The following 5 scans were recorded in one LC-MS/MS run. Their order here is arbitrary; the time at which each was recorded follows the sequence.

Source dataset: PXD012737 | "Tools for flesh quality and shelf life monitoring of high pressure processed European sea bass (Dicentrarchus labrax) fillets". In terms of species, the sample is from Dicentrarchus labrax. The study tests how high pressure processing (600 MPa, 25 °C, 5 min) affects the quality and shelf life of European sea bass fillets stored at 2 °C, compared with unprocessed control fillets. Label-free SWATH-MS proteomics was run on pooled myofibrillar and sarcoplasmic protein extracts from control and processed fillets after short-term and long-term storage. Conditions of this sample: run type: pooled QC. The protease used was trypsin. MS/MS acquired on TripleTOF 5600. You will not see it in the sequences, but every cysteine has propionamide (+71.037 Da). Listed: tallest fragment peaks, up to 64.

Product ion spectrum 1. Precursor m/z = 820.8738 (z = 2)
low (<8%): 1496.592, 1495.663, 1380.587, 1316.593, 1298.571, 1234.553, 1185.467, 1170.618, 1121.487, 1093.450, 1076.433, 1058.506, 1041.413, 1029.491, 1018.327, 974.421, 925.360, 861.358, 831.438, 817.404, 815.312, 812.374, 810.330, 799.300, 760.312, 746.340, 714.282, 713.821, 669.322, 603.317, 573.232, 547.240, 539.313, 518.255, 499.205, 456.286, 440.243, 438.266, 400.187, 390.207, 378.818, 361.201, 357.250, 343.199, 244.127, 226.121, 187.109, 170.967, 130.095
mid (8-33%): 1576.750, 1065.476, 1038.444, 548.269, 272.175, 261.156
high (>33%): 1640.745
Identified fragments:
187.109: a2+
244.127: y2-NH3+
261.156: y2+
343.199: b3+
438.266: b4-H2O+
456.286: b4+
547.240: b9++
548.269: y5+
603.317: b5+
713.821: y12++
810.330: y7+
812.374: precursor-NH3++
831.438: b7+
861.358: y8-CH4SO+
925.360: y8+
1029.491: b9-CH4SO+
1038.444: y9+
1121.487: y10-CH4SO+
1185.467: y10+
1234.553: b11-NH3+
1298.571: y11+
1380.587: b12+
1640.745: precursor+
Likeliest peptide: VDKLM[+15.9949]LDM[+15.9949]DGTENK
Probability: 0.90
RT (min): 3.5

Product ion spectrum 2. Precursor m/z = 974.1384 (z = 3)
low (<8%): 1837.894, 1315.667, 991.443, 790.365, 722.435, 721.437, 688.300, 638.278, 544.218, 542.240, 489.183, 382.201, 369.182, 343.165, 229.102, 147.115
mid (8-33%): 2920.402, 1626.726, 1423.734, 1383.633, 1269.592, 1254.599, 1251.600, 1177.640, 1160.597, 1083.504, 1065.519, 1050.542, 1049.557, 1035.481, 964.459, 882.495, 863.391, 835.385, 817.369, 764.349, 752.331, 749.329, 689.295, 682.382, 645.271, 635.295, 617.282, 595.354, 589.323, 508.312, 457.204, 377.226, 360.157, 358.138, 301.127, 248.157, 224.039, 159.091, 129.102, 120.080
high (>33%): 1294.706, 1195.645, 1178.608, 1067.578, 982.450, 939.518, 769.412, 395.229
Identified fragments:
120.080: F immonium
129.102: y1-H2O+
147.115: y1+
159.091: W immonium
248.157: y2+
343.165: internal NEV
358.138: internal NNE
395.229: y3+
457.204: internal NNEV
489.183: internal TEEE
508.312: y4+
544.218: internal WNNE
589.323: y11-H2O++
595.354: y5+
617.282: b5-H2O+
635.295: b5+
682.382: y6+
749.329: b12++
764.349: b6+
769.412: y7+
817.369: b7-H2O+
835.385: b7+
863.391: b14++
882.495: y8+
939.518: y9+
964.459: b8-H2O+
982.450: b8+
991.443: b16++
1049.557: y10-H2O+
1050.542: y10-NH3+
1067.578: y10+
1083.504: b9+
1177.640: y11-H2O+
1178.608: y11-NH3+
1195.645: y11+
1254.599: b22-H2O++
1269.592: b10+
1294.706: y12+
1383.633: b11+
1423.734: y13+
1626.726: b13+
1837.894: y16+
2920.402: precursor+
Likeliest peptide: FKTEEEAFTWNNEVQQGLSSSIFTK
Probability: 0.99
RT (min): 33.1

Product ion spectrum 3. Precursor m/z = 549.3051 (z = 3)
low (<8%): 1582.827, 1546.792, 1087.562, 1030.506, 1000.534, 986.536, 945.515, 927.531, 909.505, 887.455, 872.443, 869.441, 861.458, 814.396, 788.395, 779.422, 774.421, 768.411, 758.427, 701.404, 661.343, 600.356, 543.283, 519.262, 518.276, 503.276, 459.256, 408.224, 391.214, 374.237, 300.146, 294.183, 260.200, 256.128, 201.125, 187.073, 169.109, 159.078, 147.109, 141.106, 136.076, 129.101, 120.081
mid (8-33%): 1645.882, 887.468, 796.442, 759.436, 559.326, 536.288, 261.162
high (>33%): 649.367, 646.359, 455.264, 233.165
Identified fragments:
120.081: F immonium
129.101: y1-H2O+
256.128: internal SPA
260.200: y2+
559.326: y5+
600.356: b6+
646.359: y6+
661.343: y13++
701.404: b7+
758.427: b8+
759.436: y7+
869.441: b9-H2O+
887.468: b9+
945.515: y9+
1000.534: b10+
1087.562: b11+
Likeliest peptide: VPKGAFTGEISPAMIK
Probability: 0.99
RT (min): 19.0

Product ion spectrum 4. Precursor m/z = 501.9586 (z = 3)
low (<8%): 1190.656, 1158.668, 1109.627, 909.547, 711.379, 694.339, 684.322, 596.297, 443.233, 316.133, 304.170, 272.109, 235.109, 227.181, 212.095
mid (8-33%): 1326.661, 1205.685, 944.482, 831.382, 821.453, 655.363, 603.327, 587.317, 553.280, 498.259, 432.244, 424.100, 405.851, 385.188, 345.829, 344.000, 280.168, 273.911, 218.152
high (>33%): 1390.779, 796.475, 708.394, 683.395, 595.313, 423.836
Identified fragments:
218.152: y2+
385.188: internal PCL
432.244: y4+
553.280: b5-NH3+
595.313: y5+
603.327: y10++
683.395: b6+
708.394: y6+
796.475: b7+
909.547: b8+
1390.779: y12+
Likeliest peptide: IGKPCLLLYVDAK
Probability: 0.99
RT (min): 22.4

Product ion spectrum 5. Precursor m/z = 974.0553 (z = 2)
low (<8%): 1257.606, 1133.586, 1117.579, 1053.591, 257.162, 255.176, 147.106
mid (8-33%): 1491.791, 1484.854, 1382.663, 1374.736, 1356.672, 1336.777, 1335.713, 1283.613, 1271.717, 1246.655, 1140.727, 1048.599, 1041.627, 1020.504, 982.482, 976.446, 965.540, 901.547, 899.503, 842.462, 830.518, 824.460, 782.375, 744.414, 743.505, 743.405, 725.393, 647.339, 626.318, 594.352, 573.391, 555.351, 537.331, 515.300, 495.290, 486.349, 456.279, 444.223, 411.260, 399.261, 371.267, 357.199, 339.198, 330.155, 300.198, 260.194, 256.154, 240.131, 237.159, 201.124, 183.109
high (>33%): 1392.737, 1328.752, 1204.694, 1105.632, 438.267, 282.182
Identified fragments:
201.124: b2+
260.194: y2+
282.182: b3-H2O+
371.267: a4+
399.261: b4+
438.267: b5-H2O+
456.279: b5+
537.331: b6-H2O+
555.351: b6+
573.391: y5+
594.352: b7-H2O+
725.393: b8-H2O+
743.405: b8+
743.505: y7+
824.460: y17++
830.518: y8+
899.503: b10+
965.540: precursor-NH3++
1041.627: y11-CH4SO+
1048.599: y10+
1105.632: y11+
1117.579: b12+
1204.694: y12+
1328.752: y14-CH4SO+
1335.713: y13+
1374.736: b15+
1392.737: y14+
1484.854: y16-CH4SO+
Likeliest peptide: VTVVGVGMVGM[+15.9949]ASAVSILLK
Probability: 0.99
RT (min): 42.5